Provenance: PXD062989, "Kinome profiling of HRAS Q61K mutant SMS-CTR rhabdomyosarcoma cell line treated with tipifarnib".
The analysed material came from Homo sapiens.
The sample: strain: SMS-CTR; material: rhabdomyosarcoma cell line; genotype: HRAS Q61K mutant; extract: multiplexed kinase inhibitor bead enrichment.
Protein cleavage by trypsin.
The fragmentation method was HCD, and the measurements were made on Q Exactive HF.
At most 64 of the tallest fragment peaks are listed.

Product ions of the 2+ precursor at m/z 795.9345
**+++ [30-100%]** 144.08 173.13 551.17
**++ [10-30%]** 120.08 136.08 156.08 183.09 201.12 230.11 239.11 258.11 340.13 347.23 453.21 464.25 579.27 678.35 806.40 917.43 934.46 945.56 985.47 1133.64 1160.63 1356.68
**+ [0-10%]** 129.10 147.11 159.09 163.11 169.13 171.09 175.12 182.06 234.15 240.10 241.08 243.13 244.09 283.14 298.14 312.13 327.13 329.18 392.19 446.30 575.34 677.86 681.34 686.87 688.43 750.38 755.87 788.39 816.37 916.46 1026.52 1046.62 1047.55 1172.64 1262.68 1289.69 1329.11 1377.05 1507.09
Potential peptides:
#1 SIQESTGSIIEVLSK [99%]
Molecular formula: C68H119N17O26
Theoretical neutral mass: 1589.8512 Da
Matched intensity: 22%
Cleavages seen: 11 of 14
Protein: Peroxisomal multifunctional enzyme type 2 (HSD17B4, P51659)
Protein positions: 287-301
Taxon: Homo sapiens
Stretches of unproven order: S1-I2, G7-I9
Peak annotations: 129.10 y1-H2O | 147.11 y1 | 173.13 a2 | 201.12 b2 | 234.15 y2 | 329.18 b3 | 347.23 y3 | 446.30 y4 | 575.34 y5 | 686.87 y13-H2O(2+) | 688.43 y6 | 945.56 y9 | 1046.62 y10 | 1133.64 y11 | 1262.68 y12